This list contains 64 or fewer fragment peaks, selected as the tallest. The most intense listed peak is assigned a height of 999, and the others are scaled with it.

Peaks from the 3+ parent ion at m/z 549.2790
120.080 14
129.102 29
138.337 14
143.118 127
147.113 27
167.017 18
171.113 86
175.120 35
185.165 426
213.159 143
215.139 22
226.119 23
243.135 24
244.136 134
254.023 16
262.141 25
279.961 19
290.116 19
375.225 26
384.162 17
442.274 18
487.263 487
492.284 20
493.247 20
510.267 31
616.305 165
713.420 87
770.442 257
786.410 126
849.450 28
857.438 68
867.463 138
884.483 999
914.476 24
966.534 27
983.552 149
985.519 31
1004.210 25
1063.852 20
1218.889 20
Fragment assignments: 143.118 a2 | 171.113 b2 | 175.120 y1 | 244.136 y4^2+ | 487.263 y4 | 493.247 y10^2+ | 616.305 y5 | 786.410 y7 | 857.438 y8 | 914.476 y9 | 985.519 y10
Candidates:
* AVLETM[Oxidation]AGAGLEPTNR - very high, 99%
Matched intensity: 33%
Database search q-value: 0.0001
Protein match: Leucine-rich PPR motif-containing protein, mitochondrial (LOC113497831, A0A7E5VYJ3)
Residues: 229-244
Precursor neutral mass: 1644.815 Da

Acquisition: Species listed for the study: Spodoptera frugiperda and Trichoplusia ni. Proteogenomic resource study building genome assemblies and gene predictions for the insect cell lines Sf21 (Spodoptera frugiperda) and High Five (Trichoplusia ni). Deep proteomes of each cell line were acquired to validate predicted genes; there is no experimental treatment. The sample: strain: High Five; material: cells; extract: tryptic peptides, high pH reversed-phase prefractionated; method: MaxQuant Andromeda peak list, HCD FTMS. Peptides were produced with trypsin as the protease. These are deconvoluted peaks, so an ion of higher charge, the precursor included, can appear at its 1+ m/z.